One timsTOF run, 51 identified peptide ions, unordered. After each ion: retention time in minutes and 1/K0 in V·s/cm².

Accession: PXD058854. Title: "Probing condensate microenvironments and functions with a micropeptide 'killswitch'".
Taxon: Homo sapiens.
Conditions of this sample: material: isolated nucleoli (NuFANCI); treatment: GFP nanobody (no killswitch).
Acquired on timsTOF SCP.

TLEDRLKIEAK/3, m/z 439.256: 23.6 min, 1/K0 0.731
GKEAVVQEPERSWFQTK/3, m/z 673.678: 29.0 min, 1/K0 0.879
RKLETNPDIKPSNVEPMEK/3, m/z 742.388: 21.0 min, 1/K0 0.953
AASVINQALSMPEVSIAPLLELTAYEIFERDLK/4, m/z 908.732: 64.7 min, 1/K0 1.125
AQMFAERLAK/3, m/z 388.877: 23.7 min, 1/K0 0.703
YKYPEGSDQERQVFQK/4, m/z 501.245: 20.5 min, 1/K0 0.812
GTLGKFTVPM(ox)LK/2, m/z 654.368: 36.7 min, 1/K0 0.994
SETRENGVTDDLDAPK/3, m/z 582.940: 19.1 min, 1/K0 0.826
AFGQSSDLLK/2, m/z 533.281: 28.8 min, 1/K0 0.879
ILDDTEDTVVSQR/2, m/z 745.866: 25.7 min, 1/K0 1.004
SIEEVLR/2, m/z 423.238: 24.5 min, 1/K0 0.761
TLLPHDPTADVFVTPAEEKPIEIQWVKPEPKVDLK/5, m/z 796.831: 47.4 min, 1/K0 1.048
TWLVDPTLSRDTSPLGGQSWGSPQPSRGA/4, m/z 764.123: 48.7 min, 1/K0 0.971
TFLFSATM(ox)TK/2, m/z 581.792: 35.7 min, 1/K0 0.906
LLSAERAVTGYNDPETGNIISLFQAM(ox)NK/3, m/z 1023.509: 50.1 min, 1/K0 1.064
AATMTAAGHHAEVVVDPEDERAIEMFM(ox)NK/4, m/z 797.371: 40.4 min, 1/K0 1.032
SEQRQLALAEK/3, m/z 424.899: 16.4 min, 1/K0 0.755
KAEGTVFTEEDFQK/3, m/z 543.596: 27.0 min, 1/K0 0.813
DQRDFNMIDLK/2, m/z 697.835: 35.5 min, 1/K0 0.992
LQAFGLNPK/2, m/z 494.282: 31.2 min, 1/K0 0.836
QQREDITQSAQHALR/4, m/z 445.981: 18.9 min, 1/K0 0.772
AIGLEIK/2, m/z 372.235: 29.4 min, 1/K0 0.736
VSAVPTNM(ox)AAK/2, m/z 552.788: 20.2 min, 1/K0 0.855
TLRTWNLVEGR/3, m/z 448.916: 31.7 min, 1/K0 0.801
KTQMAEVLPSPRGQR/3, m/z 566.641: 21.0 min, 1/K0 0.857
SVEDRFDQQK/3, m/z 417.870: 14.7 min, 1/K0 0.700
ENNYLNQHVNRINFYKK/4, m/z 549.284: 26.6 min, 1/K0 0.793
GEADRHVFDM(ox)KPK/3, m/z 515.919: 12.7 min, 1/K0 0.767
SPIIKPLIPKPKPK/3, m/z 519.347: 24.3 min, 1/K0 0.920
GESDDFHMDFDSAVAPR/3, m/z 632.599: 37.2 min, 1/K0 0.875
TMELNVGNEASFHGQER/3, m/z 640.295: 28.7 min, 1/K0 0.909
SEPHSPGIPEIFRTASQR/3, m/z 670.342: 35.0 min, 1/K0 0.928
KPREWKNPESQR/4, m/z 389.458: 11.3 min, 1/K0 0.727
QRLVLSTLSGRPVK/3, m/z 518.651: 26.8 min, 1/K0 0.834
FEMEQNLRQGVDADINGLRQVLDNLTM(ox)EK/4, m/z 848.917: 61.9 min, 1/K0 1.036
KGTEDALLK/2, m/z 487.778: 16.4 min, 1/K0 0.812
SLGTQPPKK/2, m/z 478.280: 11.2 min, 1/K0 0.821
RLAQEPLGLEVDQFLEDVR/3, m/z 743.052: 56.6 min, 1/K0 0.929
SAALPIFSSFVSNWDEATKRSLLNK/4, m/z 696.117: 60.7 min, 1/K0 0.947
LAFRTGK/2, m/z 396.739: 15.2 min, 1/K0 0.728
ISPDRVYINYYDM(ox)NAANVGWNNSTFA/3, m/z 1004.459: 46.7 min, 1/K0 1.041
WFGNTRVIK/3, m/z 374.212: 27.3 min, 1/K0 0.723
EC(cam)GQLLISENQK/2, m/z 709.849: 25.2 min, 1/K0 0.991
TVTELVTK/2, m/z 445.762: 20.8 min, 1/K0 0.769
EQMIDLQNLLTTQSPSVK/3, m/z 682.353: 50.7 min, 1/K0 0.948
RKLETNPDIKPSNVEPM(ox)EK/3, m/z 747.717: 18.1 min, 1/K0 0.908
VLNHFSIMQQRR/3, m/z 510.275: 24.9 min, 1/K0 0.802
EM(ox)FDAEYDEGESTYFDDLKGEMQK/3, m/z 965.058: 42.1 min, 1/K0 1.003
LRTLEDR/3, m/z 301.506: 13.1 min, 1/K0 0.658
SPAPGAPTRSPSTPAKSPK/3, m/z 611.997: 12.6 min, 1/K0 0.919
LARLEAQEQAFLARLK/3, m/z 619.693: 40.8 min, 1/K0 0.897